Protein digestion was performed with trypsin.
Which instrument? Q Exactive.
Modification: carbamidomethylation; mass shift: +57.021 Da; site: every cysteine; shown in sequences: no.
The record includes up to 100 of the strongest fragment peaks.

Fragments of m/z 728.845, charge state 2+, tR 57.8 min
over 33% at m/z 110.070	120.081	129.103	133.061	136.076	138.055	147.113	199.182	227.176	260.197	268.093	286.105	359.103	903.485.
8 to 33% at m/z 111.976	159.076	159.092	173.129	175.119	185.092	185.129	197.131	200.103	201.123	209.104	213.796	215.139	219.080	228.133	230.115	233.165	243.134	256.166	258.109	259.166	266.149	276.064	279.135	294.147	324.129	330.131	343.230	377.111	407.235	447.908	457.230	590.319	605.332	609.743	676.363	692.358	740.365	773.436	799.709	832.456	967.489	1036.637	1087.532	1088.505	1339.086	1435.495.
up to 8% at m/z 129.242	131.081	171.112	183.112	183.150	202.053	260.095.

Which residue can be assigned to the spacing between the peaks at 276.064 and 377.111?
They sit 101.047 apart, and that matches threonine (T) (residue mass 101.048).

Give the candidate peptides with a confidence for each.
DCTIAGVAFDM(+15.99)LK
Estimated confidence: confident
Other possibilities: n/a

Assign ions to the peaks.
120.081 F immonium, 129.103 y1-H2O, 147.113 y1, 260.197 y2, 276.064 b2, 359.103 b3-H2O, 377.111 b3, 407.235 y3, 605.332 y5-CH4SO, 676.363 y6-CH4SO, 740.365 y6, 832.456 y8-CH4SO, 967.489 y9